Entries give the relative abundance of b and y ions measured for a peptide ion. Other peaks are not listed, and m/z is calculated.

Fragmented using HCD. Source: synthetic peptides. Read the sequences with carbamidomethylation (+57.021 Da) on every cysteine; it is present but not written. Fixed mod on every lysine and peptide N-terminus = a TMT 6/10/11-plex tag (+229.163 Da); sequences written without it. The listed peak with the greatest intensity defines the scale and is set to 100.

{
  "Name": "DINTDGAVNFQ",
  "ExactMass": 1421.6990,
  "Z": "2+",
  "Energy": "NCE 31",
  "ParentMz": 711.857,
  "ions": {"916.4573": [100, "b7"],"147.0764": [49, "y1"],"294.1448": [48, "y2"],"1015.5258": [41, "b8"],"1129.5687": [36, "b9"],"788.3987": [29, "b5"],"845.4202": [26, "b6"],"572.3242": [10, "b3"],"408.1878": [8, "y3"],"1276.6371": [7, "b10"],"458.2812": [6, "b2"],"345.1971": [5, "b1"],"673.3718": [4, "b4"]}
}

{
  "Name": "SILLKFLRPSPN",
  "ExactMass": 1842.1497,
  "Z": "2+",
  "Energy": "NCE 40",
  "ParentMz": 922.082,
  "ions": {"317.2022": [100, "b1"],"430.2863": [71, "b2"],"543.3704": [70, "b3"],"230.1135": [56, "y2"],"715.4866": [43, "b8++"],"656.4544": [42, "b4"],"580.8940": [38, "b6++"],"637.4360": [26, "b7++"],"1013.7123": [21, "b5"],"1187.7098": [20, "y8"],"830.4519": [18, "y7"],"1160.7808": [12, "b6"],"1300.7938": [11, "y9"],"570.2994": [9, "y5"],"1526.9620": [9, "y11"]}
}

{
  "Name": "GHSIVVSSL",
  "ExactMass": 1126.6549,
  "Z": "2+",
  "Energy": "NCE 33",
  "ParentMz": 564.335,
  "ions": {"362.2212": [100, "b5++"],"312.6870": [66, "b4++"],"624.3667": [40, "b4"],"723.4351": [38, "b5"],"219.1339": [20, "y2"],"411.7554": [20, "b6++"],"511.2826": [20, "b3"],"822.5035": [16, "b6"],"455.2714": [9, "b7++"],"306.1660": [8, "y3"],"132.1019": [7, "y1"],"424.2506": [5, "b2"],"909.5355": [3, "b7"],"405.2344": [2, "y4"],"498.7874": [2, "b8++"],"110.0706": [1, "H immonium"],"421.2425": [1, "y8++"]}
}

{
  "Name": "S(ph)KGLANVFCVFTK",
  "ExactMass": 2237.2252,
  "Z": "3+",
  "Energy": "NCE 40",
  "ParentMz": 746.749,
  "ions": {"624.3918": [100, "y3"],"477.3234": [70, "y2"],"376.2757": [52, "y1"],"555.3096": [40, "b6++"],"723.4603": [35, "y4"],"883.4909": [32, "y5"],"1030.5593": [20, "y6"],"604.8439": [18, "b7++"],"462.7696": [16, "b4++"],"498.2882": [12, "b5++"],"406.2276": [9, "b3++"],"397.1686": [7, "b1"],"678.3781": [7, "b8++"],"377.7169": [3, "b2++"],"758.3934": [3, "b9++"],"1129.6277": [3, "y7"],"1243.6707": [3, "y8"]}
}

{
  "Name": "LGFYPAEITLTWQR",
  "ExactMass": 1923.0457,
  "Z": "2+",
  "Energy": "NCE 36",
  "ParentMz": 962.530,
  "ions": {"547.3442": [100, "b3"],"710.4075": [83, "b4"],"175.1190": [77, "y1"],"343.2543": [70, "b1"],"1214.6528": [69, "y10"],"400.2757": [52, "b2"],"1007.5400": [30, "b7"],"917.5203": [18, "y7"],"1377.7162": [17, "y11"],"1581.8060": [16, "y13"],"1120.6240": [14, "b8"],"804.4363": [13, "y6"],"878.4974": [12, "b6"],"303.1775": [10, "y2"],"489.2568": [10, "y3"],"1046.5629": [9, "y8"],"590.3045": [8, "y4"],"1117.6000": [8, "y9"],"703.3886": [7, "y5"],"807.4603": [6, "b5"],"1221.6716": [6, "b9"]}
}

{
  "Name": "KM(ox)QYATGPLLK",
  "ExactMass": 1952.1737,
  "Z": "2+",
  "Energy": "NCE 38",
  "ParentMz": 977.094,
  "ions": {"376.2757": [100, "y1"],"587.4281": [64, "b1"],"756.5181": [53, "y5"],"489.3598": [45, "y2"],"699.4966": [34, "y4"],"857.5658": [29, "y6"],"928.6029": [22, "y7"],"1091.6663": [10, "y8"],"627.8495": [9, "b7++"],"1219.7247": [6, "y9"],"1025.5854": [5, "b4"],"732.9179": [4, "b9++"],"734.4635": [4, "b2"],"862.5221": [4, "b3"],"1096.6226": [4, "b5"],"548.8149": [3, "b5++"],"602.4438": [3, "y3"],"1254.6917": [3, "b7"],"599.3387": [2, "b6++"],"789.4599": [2, "b10++"],"1197.6702": [2, "b6"],"1464.8285": [2, "b9"],"1577.9126": [2, "b10"]}
}

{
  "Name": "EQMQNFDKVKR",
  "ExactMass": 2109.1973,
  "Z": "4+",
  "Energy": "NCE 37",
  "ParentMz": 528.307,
  "ions": {"330.2392": [100, "y4+++"],"487.2714": [61, "b2"],"646.0358": [46, "b10+++"],"175.1190": [42, "y1"],"618.3119": [29, "b3"],"1122.5087": [26, "b7"],"359.2128": [17, "b1"],"494.8552": [17, "y4++"],"746.3704": [17, "b4"],"584.6712": [15, "y10+++"],"682.9244": [15, "y7++"],"746.9537": [12, "y8++"],"812.4739": [11, "y9++"],"860.4134": [10, "b5"],"876.5032": [9, "y10++"],"552.3687": [7, "y5++"],"625.9029": [7, "y6++"],"789.9211": [6, "b9++"],"316.2263": [5, "y3++"],"541.9850": [5, "y9+++"],"740.3870": [5, "b8++"],"266.6920": [4, "y2++"],"417.6044": [4, "y6+++"]}
}

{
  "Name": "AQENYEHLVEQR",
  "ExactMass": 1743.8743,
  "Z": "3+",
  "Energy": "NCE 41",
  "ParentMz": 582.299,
  "ions": {"672.3514": [100, "b4"],"644.3726": [77, "y5"],"964.4573": [64, "b6"],"303.1775": [52, "y2"],"531.2885": [51, "y4"],"558.3085": [49, "b3"],"781.4315": [47, "y6"],"175.1190": [39, "y1"],"835.4147": [38, "b5"],"429.2659": [33, "b2"],"301.2073": [23, "b1"],"551.2618": [19, "b7++"],"910.4741": [17, "y7"],"391.2194": [10, "y6++"],"432.2201": [10, "y3"]}
}

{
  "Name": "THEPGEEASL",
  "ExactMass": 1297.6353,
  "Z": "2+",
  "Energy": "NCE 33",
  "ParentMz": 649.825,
  "ions": {"505.2430": [100, "b7++"],"597.3194": [83, "b3"],"540.7616": [68, "b8++"],"440.7217": [43, "b6++"],"584.2776": [22, "b9++"],"219.1339": [21, "y2"],"468.2768": [18, "b2"],"702.3304": [12, "y7"],"376.2004": [9, "b5++"],"880.4362": [9, "b6"],"1009.4788": [7, "b7"],"1080.5159": [6, "b8"],"132.1019": [5, "y1"],"331.2179": [5, "b1"],"751.3936": [5, "b5"],"290.1711": [2, "y3"],"694.3721": [2, "b4"],"110.0706": [1, "H immonium"],"419.2137": [1, "y4"]}
}

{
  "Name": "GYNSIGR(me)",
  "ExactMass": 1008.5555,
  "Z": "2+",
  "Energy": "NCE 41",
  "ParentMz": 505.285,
  "ions": {"189.1346": [100, "y1"],"446.2722": [69, "y4"],"651.3300": [46, "b4"],"564.2979": [35, "b3"],"450.2550": [25, "b2"],"287.1917": [22, "b1"],"821.4355": [12, "b6"],"246.1561": [11, "y2"],"764.4140": [10, "b5"],"560.3151": [6, "y5"]}
}

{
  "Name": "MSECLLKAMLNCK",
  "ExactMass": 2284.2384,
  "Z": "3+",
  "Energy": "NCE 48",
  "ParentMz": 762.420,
  "ions": {"737.3160": [100, "b4"],"376.2757": [84, "y1"],"361.2107": [78, "b1"],"577.2853": [69, "b3"],"850.4000": [62, "b5"],"536.3064": [46, "y2"],"650.3493": [41, "y3"],"448.2427": [40, "b2"],"660.8746": [37, "b7++"],"963.4841": [35, "b6"],"763.4333": [26, "y4"],"965.5110": [25, "y6"],"894.4739": [17, "y5"],"696.3932": [15, "b8++"],"661.8881": [8, "y7++"],"761.9135": [6, "b9++"],"1322.7689": [4, "y7"]}
}

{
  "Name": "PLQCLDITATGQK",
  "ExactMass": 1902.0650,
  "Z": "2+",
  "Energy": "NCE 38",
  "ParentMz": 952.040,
  "ions": {"956.5073": [100, "b6"],"376.2757": [78, "y1"],"440.3070": [68, "b2"],"568.3656": [64, "b3"],"561.3558": [52, "y3"],"662.4034": [42, "y4"],"834.4882": [41, "y6"],"947.5723": [38, "y7"],"728.3962": [37, "b4"],"733.4406": [37, "y5"],"1069.5913": [22, "b7"],"504.3343": [18, "y2"],"841.4803": [18, "b5"],"1062.5992": [17, "y8"],"1170.6390": [17, "b8"],"1335.7140": [13, "y10"],"1175.6833": [10, "y9"],"1241.6761": [9, "b9"],"327.2230": [8, "b1"],"1342.7238": [6, "b10"],"1463.7726": [4, "y11"],"1527.8038": [3, "b12"],"1399.7452": [2, "b11"],"1576.8566": [2, "y12"]}
}

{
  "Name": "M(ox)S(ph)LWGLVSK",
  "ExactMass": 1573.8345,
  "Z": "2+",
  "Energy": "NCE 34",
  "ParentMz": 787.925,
  "ions": {"732.4817": [100, "y5"],"463.3078": [91, "y2"],"918.5610": [59, "y6"],"376.2757": [50, "y1"],"562.3762": [49, "y3"],"1031.6451": [35, "y7"],"377.2056": [30, "b1"],"675.4603": [21, "y4"],"843.3674": [8, "b4"],"544.2040": [7, "b2"],"1198.6434": [4, "y8"],"1013.4729": [3, "b6"]}
}

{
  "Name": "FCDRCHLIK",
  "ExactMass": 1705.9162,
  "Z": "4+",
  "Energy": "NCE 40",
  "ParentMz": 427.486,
  "ions": {"376.2757": [100, "y1"],"489.3598": [60, "y2"],"404.7023": [42, "b4++"],"553.2471": [25, "b6++"],"652.2962": [24, "b3"],"484.7176": [19, "b5++"],"377.2386": [10, "b1"],"968.4280": [8, "b5"],"537.2693": [7, "b2"],"602.4438": [7, "y3"],"808.3973": [3, "b4"],"609.7891": [1, "b7++"],"1105.4869": [1, "b6"]}
}